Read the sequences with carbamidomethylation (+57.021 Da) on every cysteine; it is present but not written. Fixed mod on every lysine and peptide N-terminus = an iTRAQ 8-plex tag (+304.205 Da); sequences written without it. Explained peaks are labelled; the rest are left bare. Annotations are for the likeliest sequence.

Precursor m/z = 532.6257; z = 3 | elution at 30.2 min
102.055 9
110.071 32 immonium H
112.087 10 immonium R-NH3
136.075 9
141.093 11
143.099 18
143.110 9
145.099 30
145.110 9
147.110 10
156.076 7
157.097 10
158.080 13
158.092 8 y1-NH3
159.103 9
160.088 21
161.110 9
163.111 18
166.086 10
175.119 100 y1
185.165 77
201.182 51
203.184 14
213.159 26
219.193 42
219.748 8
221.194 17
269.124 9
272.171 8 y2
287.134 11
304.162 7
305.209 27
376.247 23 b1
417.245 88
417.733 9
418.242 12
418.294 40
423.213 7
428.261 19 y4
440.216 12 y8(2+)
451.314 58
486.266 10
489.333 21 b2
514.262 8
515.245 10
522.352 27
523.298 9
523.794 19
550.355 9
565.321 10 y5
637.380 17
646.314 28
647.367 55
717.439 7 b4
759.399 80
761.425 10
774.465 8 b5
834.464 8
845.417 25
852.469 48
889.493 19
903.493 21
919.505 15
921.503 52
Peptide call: ALIDGPCHGVPR (prob. 0.99)
Mods: only the fixed ones | Molecular formula: C62[13C]7H114N21[15N]O19S | Calculated mass: 1594.8557 Da | Bonds covered: 8 of 11 | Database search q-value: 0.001 | From protein: Large ribosomal subunit protein eL14 (C7M84_017296, A0A423SKL5) | Position in protein: 65-76 | Protein's organism: Penaeus vannamei | Observed mass: 1594.855 Da | Order not shown by the fragments: I3-D4, P6-C7, G9-V10

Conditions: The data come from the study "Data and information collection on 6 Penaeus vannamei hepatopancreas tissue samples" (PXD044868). The sample is from Penaeus vannamei. Experimental condition: material: hepatopancreas; treatment: white spot syndrome virus infection; time: 12 h post infection. The digest was prepared with trypsin. Recorded on Q Exactive HF.